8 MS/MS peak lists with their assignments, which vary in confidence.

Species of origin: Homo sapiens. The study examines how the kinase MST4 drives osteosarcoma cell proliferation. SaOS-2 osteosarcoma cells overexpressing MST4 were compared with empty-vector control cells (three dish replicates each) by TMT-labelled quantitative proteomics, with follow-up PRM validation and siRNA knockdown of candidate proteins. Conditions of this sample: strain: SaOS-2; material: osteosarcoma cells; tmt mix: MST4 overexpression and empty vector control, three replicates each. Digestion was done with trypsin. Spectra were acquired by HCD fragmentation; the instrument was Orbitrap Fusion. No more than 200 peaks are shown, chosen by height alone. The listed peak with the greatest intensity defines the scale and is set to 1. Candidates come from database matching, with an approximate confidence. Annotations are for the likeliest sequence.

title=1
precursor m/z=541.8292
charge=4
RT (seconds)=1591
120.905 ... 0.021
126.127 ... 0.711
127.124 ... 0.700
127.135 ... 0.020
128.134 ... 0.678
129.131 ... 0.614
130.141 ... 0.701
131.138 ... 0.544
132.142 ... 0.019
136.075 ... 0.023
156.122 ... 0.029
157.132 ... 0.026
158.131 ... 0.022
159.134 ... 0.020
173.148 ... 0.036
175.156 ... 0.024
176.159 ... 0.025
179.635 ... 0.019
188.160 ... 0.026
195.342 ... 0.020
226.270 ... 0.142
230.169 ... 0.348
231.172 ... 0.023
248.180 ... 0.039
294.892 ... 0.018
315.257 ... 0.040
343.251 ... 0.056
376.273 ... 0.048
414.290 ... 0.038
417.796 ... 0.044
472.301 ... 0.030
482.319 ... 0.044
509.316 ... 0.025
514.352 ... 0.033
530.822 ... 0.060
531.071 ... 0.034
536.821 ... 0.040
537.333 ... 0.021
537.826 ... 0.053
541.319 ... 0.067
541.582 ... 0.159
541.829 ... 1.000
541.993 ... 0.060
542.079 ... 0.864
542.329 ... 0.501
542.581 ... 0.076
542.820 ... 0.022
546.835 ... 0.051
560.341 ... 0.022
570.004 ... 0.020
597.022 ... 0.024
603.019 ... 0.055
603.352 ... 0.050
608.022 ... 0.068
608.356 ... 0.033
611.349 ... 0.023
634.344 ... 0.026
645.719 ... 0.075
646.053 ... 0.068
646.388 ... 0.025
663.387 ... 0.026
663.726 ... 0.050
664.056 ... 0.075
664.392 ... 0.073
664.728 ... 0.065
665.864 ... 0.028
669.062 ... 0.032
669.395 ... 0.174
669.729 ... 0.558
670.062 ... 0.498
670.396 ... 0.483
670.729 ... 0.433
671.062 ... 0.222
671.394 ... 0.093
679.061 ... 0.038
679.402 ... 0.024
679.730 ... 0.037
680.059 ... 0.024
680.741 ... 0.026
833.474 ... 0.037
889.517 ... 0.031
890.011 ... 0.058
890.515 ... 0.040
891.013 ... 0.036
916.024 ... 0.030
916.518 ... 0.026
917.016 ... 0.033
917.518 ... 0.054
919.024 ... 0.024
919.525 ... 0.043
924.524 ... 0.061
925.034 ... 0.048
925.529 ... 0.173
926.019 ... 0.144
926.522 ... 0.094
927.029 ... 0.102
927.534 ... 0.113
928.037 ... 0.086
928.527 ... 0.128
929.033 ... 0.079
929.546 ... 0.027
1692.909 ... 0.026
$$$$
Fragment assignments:
mz,ion
376.27,y1
417.80,y3++
482.32,y4++
546.84,y5++
611.35,y6++
570.00,y8+++
608.02,y9+++
343.25,b1
472.30,b4++
536.82,b5++
665.86,b7++
597.02,b9+++
537.83,y5-H2O++
315.26,a1
537.33,precursor-H2O++++
541.83,precursor++++
230.17,cleaved tag
126.13,tag reporter
127.12,tag reporter
127.14,tag reporter
128.13,tag reporter
129.13,tag reporter
130.14,tag reporter
131.14,tag reporter
132.14,tag reporter isotope
231.17,cleaved tag isotope
542.08,precursor++++ isotope
542.33,precursor++++ 2nd isotope
542.58,precursor++++ 3rd isotope
608.36,y9+++ isotope
Sequences that fit:
1. (+229.16)-LNK(+229.16)EEEETK(+229.16)K(+229.16) | 0.90
Calculated mass: 2163.2922 Da; Bond coverage: 7 of 9; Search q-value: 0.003; Protein match: E3 ubiquitin-protein ligase TRIM4 (TRIM4, Q9C037); Residues: 221-230; Protein's organism: Homo sapiens

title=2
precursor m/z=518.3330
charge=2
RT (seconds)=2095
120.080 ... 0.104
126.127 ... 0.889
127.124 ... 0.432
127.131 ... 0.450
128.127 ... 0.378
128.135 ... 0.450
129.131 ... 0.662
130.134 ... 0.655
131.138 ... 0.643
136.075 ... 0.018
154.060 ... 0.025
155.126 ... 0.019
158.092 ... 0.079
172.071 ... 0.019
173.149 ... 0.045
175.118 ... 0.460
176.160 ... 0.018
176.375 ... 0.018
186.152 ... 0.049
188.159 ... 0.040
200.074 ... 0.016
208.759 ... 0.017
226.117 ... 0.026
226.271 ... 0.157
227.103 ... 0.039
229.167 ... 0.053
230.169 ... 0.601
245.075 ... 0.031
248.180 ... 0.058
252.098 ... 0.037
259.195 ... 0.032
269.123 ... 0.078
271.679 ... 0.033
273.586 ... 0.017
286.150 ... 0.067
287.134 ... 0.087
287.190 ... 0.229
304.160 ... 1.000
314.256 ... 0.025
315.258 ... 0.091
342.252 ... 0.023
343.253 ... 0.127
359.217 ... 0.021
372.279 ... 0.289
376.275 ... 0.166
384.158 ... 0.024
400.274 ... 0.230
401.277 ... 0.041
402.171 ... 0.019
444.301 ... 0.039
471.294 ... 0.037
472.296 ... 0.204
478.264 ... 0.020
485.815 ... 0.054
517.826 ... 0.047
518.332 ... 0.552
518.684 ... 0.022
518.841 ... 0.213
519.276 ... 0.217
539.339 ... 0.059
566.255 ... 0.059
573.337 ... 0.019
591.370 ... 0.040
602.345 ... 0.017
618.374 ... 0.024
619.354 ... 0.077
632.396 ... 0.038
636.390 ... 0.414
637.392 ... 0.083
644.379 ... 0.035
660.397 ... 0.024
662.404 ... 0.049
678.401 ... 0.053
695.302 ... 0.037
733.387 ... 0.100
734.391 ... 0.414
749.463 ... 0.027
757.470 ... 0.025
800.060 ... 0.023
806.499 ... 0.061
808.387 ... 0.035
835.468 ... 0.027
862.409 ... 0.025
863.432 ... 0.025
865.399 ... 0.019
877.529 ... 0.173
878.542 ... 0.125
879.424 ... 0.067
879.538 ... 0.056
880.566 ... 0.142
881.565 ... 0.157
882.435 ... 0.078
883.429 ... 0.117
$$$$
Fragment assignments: no assignments
Sequences that fit: no reliable match

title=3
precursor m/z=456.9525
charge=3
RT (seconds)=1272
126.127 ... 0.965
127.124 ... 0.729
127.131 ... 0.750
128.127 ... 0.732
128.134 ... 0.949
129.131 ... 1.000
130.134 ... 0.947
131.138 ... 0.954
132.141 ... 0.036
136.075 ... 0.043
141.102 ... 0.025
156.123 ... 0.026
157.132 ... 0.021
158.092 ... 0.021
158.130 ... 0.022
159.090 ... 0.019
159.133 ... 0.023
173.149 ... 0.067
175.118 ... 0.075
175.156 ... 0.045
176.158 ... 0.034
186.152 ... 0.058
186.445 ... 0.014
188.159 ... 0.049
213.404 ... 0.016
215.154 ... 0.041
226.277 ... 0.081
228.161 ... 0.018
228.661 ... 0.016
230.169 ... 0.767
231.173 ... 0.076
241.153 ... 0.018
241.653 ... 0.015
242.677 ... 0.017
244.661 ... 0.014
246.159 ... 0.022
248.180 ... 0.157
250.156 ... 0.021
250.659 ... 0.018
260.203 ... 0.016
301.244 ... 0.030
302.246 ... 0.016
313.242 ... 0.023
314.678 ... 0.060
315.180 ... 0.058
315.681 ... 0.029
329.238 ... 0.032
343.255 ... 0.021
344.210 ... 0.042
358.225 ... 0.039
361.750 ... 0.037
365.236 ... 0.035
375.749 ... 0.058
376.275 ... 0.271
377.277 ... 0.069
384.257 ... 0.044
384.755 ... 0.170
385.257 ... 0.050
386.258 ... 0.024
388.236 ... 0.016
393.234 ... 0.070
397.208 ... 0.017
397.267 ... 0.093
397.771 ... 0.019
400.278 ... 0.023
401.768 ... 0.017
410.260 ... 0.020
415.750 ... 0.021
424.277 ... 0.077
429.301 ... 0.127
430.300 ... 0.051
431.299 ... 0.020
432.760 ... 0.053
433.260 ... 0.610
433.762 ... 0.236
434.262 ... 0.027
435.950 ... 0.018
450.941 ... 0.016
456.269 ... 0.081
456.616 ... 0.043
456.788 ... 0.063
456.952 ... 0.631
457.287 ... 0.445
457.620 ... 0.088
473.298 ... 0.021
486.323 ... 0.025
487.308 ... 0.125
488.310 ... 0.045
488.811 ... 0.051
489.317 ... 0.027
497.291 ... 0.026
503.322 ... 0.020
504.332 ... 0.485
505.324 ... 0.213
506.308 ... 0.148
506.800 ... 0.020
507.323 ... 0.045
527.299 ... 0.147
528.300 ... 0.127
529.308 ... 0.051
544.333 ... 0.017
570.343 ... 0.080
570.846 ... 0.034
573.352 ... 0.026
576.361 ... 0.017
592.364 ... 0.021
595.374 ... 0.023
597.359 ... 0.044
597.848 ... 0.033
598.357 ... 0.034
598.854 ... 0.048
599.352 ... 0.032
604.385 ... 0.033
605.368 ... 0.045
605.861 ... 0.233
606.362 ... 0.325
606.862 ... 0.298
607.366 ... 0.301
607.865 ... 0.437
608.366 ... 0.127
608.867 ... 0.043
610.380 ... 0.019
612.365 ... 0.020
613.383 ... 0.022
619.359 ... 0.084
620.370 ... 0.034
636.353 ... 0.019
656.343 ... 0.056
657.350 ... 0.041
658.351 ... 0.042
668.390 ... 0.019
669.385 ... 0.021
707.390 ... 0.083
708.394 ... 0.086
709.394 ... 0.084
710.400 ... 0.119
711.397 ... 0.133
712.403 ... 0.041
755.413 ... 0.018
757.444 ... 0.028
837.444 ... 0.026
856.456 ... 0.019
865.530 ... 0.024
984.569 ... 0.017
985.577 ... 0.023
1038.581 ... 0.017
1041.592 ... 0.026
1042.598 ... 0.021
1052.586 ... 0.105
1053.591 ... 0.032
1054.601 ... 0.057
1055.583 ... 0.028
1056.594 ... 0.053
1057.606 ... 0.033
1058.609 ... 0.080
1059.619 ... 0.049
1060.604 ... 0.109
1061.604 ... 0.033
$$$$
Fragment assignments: no assignments
Sequences that fit: not identified

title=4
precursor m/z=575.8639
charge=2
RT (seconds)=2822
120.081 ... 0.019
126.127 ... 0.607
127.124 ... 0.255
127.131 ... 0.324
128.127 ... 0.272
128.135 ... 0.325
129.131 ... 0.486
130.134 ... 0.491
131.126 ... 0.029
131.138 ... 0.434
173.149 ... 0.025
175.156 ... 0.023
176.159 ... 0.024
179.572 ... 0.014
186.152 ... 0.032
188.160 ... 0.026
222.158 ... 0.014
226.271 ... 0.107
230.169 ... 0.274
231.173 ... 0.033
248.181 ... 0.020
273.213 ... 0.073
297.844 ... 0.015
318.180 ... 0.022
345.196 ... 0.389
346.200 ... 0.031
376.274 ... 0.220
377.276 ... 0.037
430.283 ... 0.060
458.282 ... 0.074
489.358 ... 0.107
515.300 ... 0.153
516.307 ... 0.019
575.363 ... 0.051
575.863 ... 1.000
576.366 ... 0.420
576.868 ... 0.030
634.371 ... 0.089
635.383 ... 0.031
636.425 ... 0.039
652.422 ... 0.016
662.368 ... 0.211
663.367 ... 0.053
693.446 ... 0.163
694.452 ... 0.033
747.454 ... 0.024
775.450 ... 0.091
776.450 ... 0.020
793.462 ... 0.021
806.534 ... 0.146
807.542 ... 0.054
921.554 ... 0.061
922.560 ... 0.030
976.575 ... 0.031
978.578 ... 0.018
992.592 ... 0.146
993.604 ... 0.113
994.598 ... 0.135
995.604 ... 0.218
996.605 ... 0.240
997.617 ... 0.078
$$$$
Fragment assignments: no assignments
Sequences that fit: not identified

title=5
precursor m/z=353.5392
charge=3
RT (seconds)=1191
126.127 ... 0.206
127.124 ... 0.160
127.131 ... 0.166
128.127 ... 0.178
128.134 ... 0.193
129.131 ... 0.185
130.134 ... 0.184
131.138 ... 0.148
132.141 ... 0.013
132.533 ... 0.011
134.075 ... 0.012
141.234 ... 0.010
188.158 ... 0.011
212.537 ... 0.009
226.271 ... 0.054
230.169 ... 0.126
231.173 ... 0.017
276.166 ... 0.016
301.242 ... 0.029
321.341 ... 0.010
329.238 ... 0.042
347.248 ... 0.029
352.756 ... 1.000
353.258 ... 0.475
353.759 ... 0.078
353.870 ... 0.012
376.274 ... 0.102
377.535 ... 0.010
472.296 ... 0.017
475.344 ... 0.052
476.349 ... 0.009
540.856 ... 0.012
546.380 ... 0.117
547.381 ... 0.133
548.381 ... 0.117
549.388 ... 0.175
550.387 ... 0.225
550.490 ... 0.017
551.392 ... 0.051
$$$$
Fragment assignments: no assignments
Sequences that fit: no reliable match

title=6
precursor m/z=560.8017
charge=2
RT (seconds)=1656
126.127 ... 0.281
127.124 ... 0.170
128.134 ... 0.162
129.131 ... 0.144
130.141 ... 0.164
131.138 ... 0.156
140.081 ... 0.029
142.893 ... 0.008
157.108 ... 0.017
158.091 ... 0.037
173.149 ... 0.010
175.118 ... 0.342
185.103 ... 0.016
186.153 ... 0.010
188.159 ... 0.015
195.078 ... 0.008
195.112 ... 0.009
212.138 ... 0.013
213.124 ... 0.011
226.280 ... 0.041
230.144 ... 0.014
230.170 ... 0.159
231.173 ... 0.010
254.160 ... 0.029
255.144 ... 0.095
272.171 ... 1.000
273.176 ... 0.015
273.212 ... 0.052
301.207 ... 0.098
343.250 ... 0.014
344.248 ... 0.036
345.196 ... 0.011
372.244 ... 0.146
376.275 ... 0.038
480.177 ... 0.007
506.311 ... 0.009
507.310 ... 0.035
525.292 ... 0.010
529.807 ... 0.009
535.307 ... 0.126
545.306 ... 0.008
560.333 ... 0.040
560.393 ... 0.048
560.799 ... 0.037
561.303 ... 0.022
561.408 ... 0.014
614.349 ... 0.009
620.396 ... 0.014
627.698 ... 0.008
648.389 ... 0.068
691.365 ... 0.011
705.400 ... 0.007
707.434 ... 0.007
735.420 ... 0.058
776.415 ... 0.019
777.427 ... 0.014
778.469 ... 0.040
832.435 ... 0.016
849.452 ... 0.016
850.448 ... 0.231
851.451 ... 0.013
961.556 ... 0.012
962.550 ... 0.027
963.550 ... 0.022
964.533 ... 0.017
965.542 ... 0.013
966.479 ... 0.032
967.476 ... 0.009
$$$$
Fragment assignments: no assignments
Sequences that fit: no peptide assigned

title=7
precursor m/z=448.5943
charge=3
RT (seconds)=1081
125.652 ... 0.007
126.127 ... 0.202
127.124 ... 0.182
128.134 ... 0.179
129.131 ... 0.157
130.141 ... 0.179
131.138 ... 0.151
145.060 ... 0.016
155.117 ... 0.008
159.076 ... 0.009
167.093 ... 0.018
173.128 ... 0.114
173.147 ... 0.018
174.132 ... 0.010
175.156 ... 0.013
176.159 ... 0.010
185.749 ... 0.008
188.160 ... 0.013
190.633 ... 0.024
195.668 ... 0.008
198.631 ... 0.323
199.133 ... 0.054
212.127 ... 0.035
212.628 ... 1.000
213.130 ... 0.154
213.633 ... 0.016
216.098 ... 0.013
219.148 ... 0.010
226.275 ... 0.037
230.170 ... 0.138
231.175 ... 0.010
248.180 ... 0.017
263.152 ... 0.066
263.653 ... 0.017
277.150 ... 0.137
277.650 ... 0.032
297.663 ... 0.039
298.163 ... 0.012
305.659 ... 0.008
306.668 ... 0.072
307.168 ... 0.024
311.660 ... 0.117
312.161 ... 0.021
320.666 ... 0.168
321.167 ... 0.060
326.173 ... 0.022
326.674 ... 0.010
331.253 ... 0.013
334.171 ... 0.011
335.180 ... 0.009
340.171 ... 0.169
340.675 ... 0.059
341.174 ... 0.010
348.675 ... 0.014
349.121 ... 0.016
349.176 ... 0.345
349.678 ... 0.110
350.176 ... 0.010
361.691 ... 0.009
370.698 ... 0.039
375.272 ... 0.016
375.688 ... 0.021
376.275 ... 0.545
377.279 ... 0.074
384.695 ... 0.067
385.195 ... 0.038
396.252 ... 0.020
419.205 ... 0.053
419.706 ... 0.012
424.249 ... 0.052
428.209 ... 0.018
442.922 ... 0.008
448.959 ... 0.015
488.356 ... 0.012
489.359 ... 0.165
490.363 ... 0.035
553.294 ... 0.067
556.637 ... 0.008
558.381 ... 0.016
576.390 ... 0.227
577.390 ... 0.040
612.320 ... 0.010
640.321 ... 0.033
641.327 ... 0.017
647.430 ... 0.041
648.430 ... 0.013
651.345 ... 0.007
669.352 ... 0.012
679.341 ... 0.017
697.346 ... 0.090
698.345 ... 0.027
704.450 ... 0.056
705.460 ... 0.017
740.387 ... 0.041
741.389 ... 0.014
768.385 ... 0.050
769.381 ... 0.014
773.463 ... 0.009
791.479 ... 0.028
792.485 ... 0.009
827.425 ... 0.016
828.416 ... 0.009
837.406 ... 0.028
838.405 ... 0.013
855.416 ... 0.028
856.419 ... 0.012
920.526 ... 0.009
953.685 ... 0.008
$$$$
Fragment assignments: no assignments
Sequences that fit: no peptide assigned

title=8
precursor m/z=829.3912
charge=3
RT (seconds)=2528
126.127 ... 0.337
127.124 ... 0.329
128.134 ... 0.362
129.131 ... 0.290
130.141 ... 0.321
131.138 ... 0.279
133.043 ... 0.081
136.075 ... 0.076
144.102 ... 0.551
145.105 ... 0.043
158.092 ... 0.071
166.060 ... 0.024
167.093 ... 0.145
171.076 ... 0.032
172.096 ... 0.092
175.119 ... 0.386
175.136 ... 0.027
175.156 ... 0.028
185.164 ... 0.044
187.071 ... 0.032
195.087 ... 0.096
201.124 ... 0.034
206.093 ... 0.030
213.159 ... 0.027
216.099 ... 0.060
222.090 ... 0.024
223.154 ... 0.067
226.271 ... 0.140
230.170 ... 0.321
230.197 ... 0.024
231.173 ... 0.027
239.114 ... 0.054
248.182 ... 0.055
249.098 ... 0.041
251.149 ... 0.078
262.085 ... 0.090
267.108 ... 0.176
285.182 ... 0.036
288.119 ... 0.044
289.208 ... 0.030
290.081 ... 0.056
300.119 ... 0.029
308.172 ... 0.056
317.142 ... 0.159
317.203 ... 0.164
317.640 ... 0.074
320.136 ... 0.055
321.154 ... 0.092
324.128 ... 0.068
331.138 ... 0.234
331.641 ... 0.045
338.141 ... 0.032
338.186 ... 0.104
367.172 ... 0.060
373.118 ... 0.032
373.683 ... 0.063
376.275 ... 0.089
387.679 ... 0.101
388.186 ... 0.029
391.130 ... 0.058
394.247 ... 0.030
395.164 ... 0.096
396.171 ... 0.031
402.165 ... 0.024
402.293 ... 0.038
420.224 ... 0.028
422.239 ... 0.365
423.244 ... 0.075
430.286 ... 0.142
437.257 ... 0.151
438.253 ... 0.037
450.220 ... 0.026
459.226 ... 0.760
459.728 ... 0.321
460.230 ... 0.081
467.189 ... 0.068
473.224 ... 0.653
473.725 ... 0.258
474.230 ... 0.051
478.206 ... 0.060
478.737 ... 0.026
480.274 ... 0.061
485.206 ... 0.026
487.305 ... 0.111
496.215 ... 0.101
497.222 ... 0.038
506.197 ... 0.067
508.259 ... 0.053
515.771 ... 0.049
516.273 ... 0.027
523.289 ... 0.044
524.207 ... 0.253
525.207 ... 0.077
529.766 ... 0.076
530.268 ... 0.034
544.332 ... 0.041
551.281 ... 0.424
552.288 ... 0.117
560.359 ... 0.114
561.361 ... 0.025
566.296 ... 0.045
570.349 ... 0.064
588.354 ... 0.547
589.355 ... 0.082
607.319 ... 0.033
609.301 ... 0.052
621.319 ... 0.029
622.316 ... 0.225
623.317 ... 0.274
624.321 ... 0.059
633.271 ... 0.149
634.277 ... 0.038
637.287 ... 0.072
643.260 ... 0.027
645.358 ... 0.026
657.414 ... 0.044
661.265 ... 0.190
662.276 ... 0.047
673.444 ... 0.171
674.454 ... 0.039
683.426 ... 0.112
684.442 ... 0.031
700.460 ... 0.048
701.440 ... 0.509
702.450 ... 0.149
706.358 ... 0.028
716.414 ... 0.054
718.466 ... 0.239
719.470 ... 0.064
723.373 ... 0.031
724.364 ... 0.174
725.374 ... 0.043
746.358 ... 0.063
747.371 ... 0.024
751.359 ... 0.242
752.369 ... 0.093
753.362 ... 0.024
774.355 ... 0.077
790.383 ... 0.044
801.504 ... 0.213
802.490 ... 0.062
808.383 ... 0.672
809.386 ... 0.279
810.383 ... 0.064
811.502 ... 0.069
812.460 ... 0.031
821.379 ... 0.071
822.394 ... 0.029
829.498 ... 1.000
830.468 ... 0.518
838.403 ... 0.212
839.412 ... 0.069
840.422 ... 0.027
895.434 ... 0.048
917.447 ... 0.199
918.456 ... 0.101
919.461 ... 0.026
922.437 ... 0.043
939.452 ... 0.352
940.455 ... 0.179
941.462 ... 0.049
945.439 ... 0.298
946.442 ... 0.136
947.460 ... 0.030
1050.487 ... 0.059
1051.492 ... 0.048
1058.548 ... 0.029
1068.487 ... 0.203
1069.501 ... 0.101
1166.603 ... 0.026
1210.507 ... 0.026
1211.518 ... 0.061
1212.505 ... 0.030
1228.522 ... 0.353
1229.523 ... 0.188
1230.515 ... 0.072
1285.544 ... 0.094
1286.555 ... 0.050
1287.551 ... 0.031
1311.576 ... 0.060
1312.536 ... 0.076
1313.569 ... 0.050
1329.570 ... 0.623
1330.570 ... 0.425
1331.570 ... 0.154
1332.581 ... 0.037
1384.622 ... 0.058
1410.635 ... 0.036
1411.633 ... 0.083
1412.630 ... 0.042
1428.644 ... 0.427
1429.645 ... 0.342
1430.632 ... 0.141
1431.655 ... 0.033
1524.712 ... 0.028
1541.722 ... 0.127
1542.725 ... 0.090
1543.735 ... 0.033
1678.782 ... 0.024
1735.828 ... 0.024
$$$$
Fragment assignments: no assignments
Sequences that fit: no confident match